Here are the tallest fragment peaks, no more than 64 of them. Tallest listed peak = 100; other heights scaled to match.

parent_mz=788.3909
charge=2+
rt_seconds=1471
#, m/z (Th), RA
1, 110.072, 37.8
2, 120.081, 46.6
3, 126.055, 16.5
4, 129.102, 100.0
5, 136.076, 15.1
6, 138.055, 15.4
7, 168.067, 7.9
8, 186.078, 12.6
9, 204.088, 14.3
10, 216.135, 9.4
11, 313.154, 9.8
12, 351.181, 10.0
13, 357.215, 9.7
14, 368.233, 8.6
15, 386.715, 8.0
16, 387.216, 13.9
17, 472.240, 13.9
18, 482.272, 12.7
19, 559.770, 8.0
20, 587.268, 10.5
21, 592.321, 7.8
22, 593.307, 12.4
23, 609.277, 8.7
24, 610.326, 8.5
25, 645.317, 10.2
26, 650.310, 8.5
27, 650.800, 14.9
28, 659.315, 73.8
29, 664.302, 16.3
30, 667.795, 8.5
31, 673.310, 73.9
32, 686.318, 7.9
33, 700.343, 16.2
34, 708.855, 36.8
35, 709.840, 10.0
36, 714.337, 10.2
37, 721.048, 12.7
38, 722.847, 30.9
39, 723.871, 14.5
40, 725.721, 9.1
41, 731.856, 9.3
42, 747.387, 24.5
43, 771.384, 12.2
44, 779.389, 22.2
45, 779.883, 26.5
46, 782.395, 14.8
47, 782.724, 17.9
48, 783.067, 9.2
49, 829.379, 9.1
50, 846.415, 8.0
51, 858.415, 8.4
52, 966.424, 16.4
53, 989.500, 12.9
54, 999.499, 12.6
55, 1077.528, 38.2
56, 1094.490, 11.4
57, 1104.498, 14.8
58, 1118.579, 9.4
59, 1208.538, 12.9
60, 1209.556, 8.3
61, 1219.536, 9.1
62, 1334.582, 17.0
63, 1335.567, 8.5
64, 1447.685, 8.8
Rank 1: KLDDDLEHQGGHVL - confident, 99%
Molecular formula: C67H106N20O24 | Calculated monoisotopic mass: 1574.7689 Da | Precursor mass error: -1.0 ppm | Explained intensity: 38% | Bonds covered: 12 of 13 | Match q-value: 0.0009 | From protein: Kininogen-1 (KNG1, P01042) | Protein's organism: Homo sapiens | Observed mass: 1574.767 Da | Residues whose order the peaks leave open: none
Annotation: immonium H 110.072, b3 357.215, y3 368.233, b4 472.240, y5 482.272, b5 587.268, y6-NH3 593.307, y6 610.326, b12-H2O++ 664.302, y12++ 667.795, b12++ 673.310, b6 700.343, b13-NH3++ 714.337, b13++ 722.847, y7 747.387, p-H2O++ 779.389, p-NH3++ 779.883, b7 829.379, y8-H2O 858.415, y9 989.500, b9 1094.490, b11 1208.538, y12 1334.582, y13 1447.685

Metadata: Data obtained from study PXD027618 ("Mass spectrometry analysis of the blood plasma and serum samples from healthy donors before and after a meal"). The sample comes from Homo sapiens. The sample: material: blood serum; clinical group: healthy; extract: endogenous peptides (below 10 kDa ultrafiltrate, C18 desalted). Proteolytic digestion was not part of the sample preparation. The mass spectrometer used for acquisition was Q Exactive HF.